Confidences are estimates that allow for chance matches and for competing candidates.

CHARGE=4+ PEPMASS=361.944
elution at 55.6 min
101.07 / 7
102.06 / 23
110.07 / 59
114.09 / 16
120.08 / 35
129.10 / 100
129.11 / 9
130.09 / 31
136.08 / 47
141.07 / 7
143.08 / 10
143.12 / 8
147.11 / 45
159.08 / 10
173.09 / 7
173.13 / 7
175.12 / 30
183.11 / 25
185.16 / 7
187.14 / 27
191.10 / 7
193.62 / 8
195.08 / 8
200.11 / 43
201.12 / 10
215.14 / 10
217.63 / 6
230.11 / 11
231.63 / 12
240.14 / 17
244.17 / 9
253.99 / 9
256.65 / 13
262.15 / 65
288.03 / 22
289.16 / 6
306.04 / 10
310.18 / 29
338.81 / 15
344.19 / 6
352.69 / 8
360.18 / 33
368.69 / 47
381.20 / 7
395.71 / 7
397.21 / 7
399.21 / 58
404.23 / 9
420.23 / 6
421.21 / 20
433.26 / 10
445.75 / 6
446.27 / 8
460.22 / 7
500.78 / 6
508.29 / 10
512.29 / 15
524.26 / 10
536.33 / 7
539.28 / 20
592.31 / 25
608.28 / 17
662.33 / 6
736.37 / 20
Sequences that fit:
1) KGGVHAADVATQYK | 0.90
Molecular formula: C63H101N19O20; Theoretical neutral mass: 1443.7470 Da; Share of listed intensity explained: 43%; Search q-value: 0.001
What each peak is:
  101.07 Q immonium
  110.07 H immonium
  129.10 y1-H2O
  130.09 y1-NH3
  136.08 Y immonium
  147.11 y1
  231.63 b5-NH3^2+
  240.14 b5^2+
  310.18 y2
  360.18 b8-NH3^2+
  368.69 b8^2+
  421.21 y3-NH3
  539.28 y4
  592.31 y5-H2O
  736.37 b8

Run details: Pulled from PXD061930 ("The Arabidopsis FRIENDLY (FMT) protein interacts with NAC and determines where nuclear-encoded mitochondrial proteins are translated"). The sample was sourced from Arabidopsis thaliana. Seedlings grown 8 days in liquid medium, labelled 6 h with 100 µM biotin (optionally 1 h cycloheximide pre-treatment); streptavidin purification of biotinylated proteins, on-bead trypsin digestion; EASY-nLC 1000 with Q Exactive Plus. The sample: material: seedlings; time: 8 days growth, 6 h biotin labelling; medium: liquid medium; extract: streptavidin-purified biotinylated proteins, on-bead trypsin digest. The proteins were cleaved with trypsin. Instrument for these spectra: Q Exactive Plus.